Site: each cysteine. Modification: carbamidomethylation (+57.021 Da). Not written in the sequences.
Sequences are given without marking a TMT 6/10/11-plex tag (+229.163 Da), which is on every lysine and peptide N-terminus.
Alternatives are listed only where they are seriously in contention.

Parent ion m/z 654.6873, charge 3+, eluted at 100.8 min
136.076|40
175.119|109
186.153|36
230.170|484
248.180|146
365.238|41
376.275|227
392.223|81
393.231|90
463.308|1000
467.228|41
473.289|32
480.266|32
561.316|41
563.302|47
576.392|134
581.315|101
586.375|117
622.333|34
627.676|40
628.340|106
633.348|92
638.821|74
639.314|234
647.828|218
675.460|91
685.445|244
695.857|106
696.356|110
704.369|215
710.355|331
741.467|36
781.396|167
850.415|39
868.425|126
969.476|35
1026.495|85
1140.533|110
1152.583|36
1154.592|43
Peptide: YSTEASTGNM(ox)VISK
P(correct): 90%
Molecular formula: C78[13C]8H142N18[15N]2O29S | Bond coverage: 13 of 13 | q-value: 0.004 | From protein: Olfactomedin-4 (OLFM4, Q6UX06) | Position in protein: 396-409 | Protein's organism: Homo sapiens | Peptide ends: one end was not made by the enzyme
Fragment matches: 376.275 [y1]; 463.308 [y2]; 576.392 [y3]; 675.460 [y4]; 393.231 [b1]; 480.266 [b2]; 581.315 [b3]; 710.355 [b4]; 781.396 [b5]; 868.425 [b6]; 969.476 [b7]; 1026.495 [b8]; 1140.533 [b9]; 563.302 [b3-18]; 850.415 [b6-18]; 365.238 [a1]; 633.348 [p-64^3]; 136.076 [imm(Y)]; 230.170 [tag ion]

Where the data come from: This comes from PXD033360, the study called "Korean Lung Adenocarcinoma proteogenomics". The sample comes from Homo sapiens. Recorded for this sample: material: lung tissue; clinical group: never-smoker lung adenocarcinoma without EGFR or ALK alteration; extract: tryptic peptides, high-pH reversed-phase fraction, global proteome; fraction: 23. Digestion: trypsin. Spectra were recorded on Q Exactive using HCD fragmentation.